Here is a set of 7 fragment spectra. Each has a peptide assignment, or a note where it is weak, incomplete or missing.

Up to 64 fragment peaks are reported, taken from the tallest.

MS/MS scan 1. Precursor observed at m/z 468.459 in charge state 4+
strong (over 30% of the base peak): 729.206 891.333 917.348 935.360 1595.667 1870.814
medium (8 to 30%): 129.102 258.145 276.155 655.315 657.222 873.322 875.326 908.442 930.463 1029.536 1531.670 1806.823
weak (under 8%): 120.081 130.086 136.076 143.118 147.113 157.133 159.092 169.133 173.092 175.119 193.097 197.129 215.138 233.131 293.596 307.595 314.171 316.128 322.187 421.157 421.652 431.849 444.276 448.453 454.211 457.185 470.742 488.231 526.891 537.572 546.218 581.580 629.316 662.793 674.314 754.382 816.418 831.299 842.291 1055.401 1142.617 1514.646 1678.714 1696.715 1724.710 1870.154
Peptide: M(+15.99)LDAEDIVNTARPDEK, carrying a calcium ion in place of two protons (+37.947 Da) at an undetermined site
Confidence: 90%
Source protein: Alpha-actinin-4 (ACTN4, O43707); Taxon: Homo sapiens
Peak annotations:
- y1-18, 129.102
- y1-17, 130.086
- y1, 147.113
- b2-64, 197.129
- a2, 233.131
- y2-18, 258.145
- y2, 276.155
- y4, 488.231
- y14(3+), 537.572
- b6, 729.206
- y7, 816.418
- b7, 842.291
- y8, 930.463
- y9, 1029.536
- b9, 1055.401
- y10, 1142.617
- b14-64, 1531.670
- b14, 1595.667
- a15, 1696.715
- b15, 1724.710
- p, 1870.814

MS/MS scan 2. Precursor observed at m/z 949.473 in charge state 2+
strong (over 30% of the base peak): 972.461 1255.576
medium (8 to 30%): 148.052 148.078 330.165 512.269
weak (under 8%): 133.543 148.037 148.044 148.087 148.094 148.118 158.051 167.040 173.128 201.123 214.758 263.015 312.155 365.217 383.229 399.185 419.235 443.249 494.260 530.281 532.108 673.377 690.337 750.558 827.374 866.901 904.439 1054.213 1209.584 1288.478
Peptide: TVELSIPADPANLDS(+27.99)EAK
Confidence: 35%
Peak annotations:
- a2, 173.128
- b2, 201.123
- b3-18, 312.155
- b3, 330.165
- b4, 443.249
- b5-18, 512.269
- b5, 530.281
- y9, 972.461
- y12, 1255.576

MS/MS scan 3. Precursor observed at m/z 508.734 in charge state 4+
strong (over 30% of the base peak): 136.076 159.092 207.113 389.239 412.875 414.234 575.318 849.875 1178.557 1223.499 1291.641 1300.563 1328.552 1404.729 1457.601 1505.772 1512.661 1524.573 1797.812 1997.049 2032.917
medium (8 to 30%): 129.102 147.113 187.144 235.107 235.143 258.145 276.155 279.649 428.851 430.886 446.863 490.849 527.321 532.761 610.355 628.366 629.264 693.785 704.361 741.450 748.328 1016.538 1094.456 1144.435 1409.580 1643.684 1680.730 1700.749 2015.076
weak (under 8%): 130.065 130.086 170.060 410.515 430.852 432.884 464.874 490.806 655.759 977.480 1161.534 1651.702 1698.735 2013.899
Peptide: AYVWDNNKDLAEWLEK + a calcium ion in place of two protons (+37.947 Da) (site open)
Confidence: 90%
Source protein: Acetyl-CoA carboxylase 1 (ACACA, Q13085); Taxon: Homo sapiens
Peak annotations:
- y1-18, 129.102
- y1-17, 130.086
- immonium Y, 136.076
- y1, 147.113
- immonium W, 159.092
- a2, 207.113
- b2, 235.107
- y2-18, 258.145
- y2, 276.155
- y4-17(2+), 279.649
- y3, 389.239
- y4, 575.318
- b10(2+), 629.264
- y5, 704.361
- y12-17(2+), 748.328
- y13(2+), 849.875
- b9, 1144.435
- a11, 1300.563
- b11, 1328.552
- b12, 1457.601
- y12, 1512.661
- b13, 1643.684
- y13-18, 1680.730
- y13, 1698.735
- y14, 1797.812

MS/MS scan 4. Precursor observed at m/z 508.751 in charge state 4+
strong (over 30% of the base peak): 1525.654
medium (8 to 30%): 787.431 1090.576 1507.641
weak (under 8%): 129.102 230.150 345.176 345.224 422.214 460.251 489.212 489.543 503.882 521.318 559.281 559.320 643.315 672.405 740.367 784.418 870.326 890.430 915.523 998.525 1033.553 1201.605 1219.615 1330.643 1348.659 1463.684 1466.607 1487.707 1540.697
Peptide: QLQAQDEEGGGH(+57.02)VPERPK
Confidence: 30%
Other possibilities: QLQAQDEEGGGHVPE(+57.02)RPK, probability 5%
Peak annotations (top candidate):
- y1-18, 129.102
- y9, 1033.553
- y10, 1090.576
- y11-18, 1201.605
- y11, 1219.615
- y12-18, 1330.643
- y12, 1348.659
- y13, 1463.684

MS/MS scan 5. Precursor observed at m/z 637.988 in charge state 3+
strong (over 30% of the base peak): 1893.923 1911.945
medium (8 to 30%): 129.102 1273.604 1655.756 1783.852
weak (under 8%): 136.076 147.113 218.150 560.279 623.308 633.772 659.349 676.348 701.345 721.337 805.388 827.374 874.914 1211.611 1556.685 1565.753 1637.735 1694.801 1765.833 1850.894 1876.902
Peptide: KKVDDDLGTIESLEEAK, carrying a sodium ion in place of a proton (+21.982 Da) at an undetermined site
Confidence: 90%
Source protein: Myosin-10 (MYH10, P35580); Taxon: Homo sapiens
Peak annotations:
- b2(2+), 129.102
- y1, 147.113
- y2, 218.150
- b6, 701.345
- y13(2+), 721.337
- y7, 827.374
- b16-17(2+), 874.914
- y11, 1211.611
- y14, 1556.685
- b14, 1565.753
- y15-18, 1637.735
- y15, 1655.756
- b15, 1694.801
- b16, 1765.833
- y16, 1783.852
- p, 1911.945

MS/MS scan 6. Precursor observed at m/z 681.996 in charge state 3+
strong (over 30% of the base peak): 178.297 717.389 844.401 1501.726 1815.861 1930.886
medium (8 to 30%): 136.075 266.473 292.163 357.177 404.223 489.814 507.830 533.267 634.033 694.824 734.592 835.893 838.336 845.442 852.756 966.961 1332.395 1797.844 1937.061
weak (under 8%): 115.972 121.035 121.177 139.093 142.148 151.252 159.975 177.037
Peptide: IDQWLEQYTQAIETAGR + a sodium ion in place of a proton (+21.982 Da) (site open)
Confidence: 90%
Source protein: Lymphocyte-specific protein 1 (LSP1, P33241); Taxon: Homo sapiens
Peak annotations:
- immonium Y, 136.075
- b3, 357.177
- y4, 404.223
- y5, 533.267
- y12(2+), 694.824
- y7, 717.389
- y14-17(2+), 835.893
- y14(2+), 844.401
- y8, 845.442
- y13, 1501.726
- y15-18, 1797.844
- y15, 1815.861
- y16, 1930.886

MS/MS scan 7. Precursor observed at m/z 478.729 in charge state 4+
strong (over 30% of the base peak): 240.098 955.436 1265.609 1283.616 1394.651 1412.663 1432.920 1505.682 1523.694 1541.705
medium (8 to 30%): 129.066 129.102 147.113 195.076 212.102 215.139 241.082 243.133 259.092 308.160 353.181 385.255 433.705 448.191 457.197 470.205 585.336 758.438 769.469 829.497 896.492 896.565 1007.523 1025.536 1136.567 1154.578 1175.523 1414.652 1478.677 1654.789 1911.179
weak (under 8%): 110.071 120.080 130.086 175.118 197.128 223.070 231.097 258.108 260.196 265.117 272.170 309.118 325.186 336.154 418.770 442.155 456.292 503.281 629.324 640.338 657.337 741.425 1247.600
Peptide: EQLEEEEEAK(+57.02)HNLEK
Confidence: 65%
Other possibilities: EQLEEEEEAKH(+57.02)NLEK, probability 5%
Peak annotations (top candidate):
- immonium H, 110.071
- y1-18, 129.102
- y1-17, 130.086
- y1, 147.113
- internal LE-28, 215.139
- internal EE-28, 231.097
- b2-18, 240.098
- b2-17, 241.082
- internal LE, 243.133
- b2, 258.108
- internal EE, 259.092
- b3-18, 353.181
- y4, 503.281
- y5, 640.338
- y7, 896.492
- y8-18, 1007.523
- y8, 1025.536
- y9-18, 1136.567
- y9, 1154.578
- y10-18, 1265.609
- y10, 1283.616
- y11-18, 1394.651
- y11, 1412.663
- y12-18, 1523.694
- y12, 1541.705
- y13, 1654.789

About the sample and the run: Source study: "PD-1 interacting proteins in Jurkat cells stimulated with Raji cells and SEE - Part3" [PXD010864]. Sampled organism(s): Homo sapiens. Cleavage enzyme: trypsin. These spectra were measured on Orbitrap Fusion Lumos. Peaks come from MaxQuant's processed lists, in which most multiply charged fragments are given as 1+.